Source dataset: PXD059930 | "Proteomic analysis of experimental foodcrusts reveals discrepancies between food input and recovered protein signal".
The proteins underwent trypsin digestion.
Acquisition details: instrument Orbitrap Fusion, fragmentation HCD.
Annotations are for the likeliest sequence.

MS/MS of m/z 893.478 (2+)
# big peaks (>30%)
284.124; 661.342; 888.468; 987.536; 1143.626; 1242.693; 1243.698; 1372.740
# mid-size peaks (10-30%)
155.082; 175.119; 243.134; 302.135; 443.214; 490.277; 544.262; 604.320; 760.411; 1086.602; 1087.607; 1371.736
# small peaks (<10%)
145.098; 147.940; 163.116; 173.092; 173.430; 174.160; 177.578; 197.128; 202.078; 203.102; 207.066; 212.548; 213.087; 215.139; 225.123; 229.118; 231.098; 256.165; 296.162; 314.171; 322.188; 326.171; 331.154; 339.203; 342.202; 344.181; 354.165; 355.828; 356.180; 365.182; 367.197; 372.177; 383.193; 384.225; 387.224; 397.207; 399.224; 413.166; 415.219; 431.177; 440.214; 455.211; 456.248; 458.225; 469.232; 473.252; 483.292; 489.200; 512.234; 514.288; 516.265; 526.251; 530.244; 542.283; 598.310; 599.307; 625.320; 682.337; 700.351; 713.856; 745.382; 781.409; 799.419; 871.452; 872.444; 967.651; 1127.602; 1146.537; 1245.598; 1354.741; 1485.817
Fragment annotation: 145.098 a2 | 155.082 b2-H2O | 173.092 b2 | 175.119 y1 | 203.102 int(TE-CO) | 213.087 int(TE-H2O) | 215.139 int(EI-CO) | 225.123 int(EI-H2O) | 229.118 int(EV) | 231.098 int(TE) | 243.134 int(EI) | 256.165 int(VGV) | 284.124 b3-H2O | 302.135 b3 | 322.188 y2 | 326.171 int(TEI-H2O) | 342.202 int(IEV) | 344.181 int(TEI) | 354.165 int(EIE-H2O) | 372.177 int(EIE) | 384.225 int(GVVQ) | 387.224 a4 | 397.207 b4-H2O | 399.224 int(IEVG) | 415.219 b4 | 473.252 y4-NH3 | 490.277 y4 | 516.265 a5 | 526.251 b5-H2O | 544.262 b5 | 604.320 y5 | 625.320 b6-H2O | 661.342 y6 | 682.337 b7-H2O | 700.351 b7 | 760.411 y7 | 781.409 b8-H2O | 799.419 b8 | 888.468 y8 | 987.536 y9 | 1086.602 y10 | 1087.607 y10 isotope | 1143.626 y11 | 1242.693 y12 | 1243.698 y12 isotope | 1371.736 y13 | 1372.740 y13 isotope
ID: ATEIEVGVVQVGNPAFR (confidence 99%)
Mods: none | Share of listed intensity explained: 81% | Source protein: Proteasome subunit alpha type (BVRB_004950, A0A0J8B475) | Protein positions: 212-228 | Organism: Beta vulgaris | Measured neutral mass: 1784.941 Da